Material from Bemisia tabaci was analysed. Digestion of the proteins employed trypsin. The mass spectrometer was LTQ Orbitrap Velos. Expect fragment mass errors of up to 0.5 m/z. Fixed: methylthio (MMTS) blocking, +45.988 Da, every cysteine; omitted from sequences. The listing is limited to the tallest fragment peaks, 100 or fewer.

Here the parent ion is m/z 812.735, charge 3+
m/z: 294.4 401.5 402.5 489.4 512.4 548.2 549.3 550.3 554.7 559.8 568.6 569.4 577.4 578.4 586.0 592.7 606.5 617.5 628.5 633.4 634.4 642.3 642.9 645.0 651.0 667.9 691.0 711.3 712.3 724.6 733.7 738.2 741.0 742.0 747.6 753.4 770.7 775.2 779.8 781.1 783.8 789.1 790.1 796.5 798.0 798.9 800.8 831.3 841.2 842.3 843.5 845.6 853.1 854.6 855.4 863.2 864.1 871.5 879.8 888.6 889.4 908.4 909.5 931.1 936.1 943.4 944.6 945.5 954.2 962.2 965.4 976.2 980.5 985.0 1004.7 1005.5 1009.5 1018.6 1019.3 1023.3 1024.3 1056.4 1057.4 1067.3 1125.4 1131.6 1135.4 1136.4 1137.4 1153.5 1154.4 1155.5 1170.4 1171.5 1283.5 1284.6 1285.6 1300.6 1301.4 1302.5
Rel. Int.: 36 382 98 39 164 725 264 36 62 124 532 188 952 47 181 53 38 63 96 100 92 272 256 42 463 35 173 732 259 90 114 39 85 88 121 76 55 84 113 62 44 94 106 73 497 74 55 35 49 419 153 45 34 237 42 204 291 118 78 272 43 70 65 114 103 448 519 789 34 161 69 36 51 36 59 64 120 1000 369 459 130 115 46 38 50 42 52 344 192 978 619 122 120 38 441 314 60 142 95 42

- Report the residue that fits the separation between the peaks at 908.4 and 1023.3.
  The gap is 114.9, which matches aspartate (D), residue mass 115.0.

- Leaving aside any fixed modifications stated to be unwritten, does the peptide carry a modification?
  Modifications to report: none.

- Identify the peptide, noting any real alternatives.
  {"GVSHADDLLDIFPLTMYFPER": 0.99}

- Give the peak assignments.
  {"b10^2": 512.4, "y4": 548.2, "y4 iso1": 549.3, "b11-H2O^2": 559.8, "b11^2": 568.6, "y9^2": 577.4, "b12-H2O^2": 633.4, "y10^2": 651.0, "b13^2": 691.0, "y5": 711.3, "y5 iso1": 712.3, "b14^2": 747.6, "b15-H2O^2": 789.1, "b15^2": 798.0, "y6": 842.3, "y6 iso1": 843.5, "b16-H2O^2": 854.6, "b16^2": 863.2, "b9": 908.4, "y7": 943.4, "b17^2": 944.6, "b18-H2O^2": 1009.5, "b18^2": 1018.6, "b10": 1023.3, "b10 iso1": 1024.3, "y8": 1056.4, "y8 iso1": 1057.4, "y9-H2O": 1135.4, "b11": 1136.4, "b11 iso1": 1137.4, "y9": 1153.5, "y9 iso1": 1154.4, "b12": 1283.5, "b12 iso1": 1284.6, "y10": 1300.6, "y10 iso1": 1301.4}